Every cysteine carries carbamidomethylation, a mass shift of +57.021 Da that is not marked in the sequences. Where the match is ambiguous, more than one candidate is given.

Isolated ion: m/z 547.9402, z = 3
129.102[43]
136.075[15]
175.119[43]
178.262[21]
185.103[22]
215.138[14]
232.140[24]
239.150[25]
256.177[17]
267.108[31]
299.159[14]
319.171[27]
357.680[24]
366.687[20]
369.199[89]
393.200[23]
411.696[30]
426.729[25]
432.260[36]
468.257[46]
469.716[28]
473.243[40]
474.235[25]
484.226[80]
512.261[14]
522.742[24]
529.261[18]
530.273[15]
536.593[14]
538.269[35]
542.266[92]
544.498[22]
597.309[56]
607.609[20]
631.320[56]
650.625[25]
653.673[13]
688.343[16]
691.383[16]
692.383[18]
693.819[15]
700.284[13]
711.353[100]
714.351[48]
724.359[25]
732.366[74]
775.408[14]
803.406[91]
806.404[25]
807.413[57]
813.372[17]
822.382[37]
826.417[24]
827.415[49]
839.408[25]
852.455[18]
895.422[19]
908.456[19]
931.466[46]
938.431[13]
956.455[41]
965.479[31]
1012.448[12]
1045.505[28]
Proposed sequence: VRPDYTAQNLDHGR
Confidence: very high
Modifications: none
Molecular formula: C69H108N24O23
Monoisotopic mass: 1640.8019 Da
Mass error: -1.9 ppm
Backbone bonds with an ion: 11 of 13
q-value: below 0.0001
Protein: Small ribosomal subunit protein mS34 (Mrps34, Q9JIK9)
Neutral mass: 1640.799 Da
Fragment assignments:
ion	m/z
y(6)	711.35
prec-NH3³⁺	542.27
b(7)	803.41
y(3)	369.20
y(4)	484.23
b(6)	732.37
b(5)	631.32
y(5)	597.31
b(6)-H2O	714.35
b(8)	931.47
b(4)	468.26
y(1)	175.12
y(7)-NH3	822.38
y(7)-NH3²⁺	411.70
b(9)	1045.51
b(2)-NH3	239.15
y(7)	839.41
y(2)	232.14
b(6)-H2O²⁺	357.68
b(7)-H2O²⁺	393.20
y(3)²⁺	185.10
b(6)²⁺	366.69
b(2)	256.18
imm(Y)	136.08
y(12)²⁺	693.82
y(5)²⁺	299.16
a(7)	775.41

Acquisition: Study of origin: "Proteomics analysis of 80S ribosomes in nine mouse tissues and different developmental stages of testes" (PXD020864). Organism of origin: Mus musculus. Conditions of this sample: material: kidney; time: adult; extract: 80S ribosome (monosome) proteins. Proteins were digested with trypsin. How were the spectra acquired? On Orbitrap Fusion Lumos, using HCD.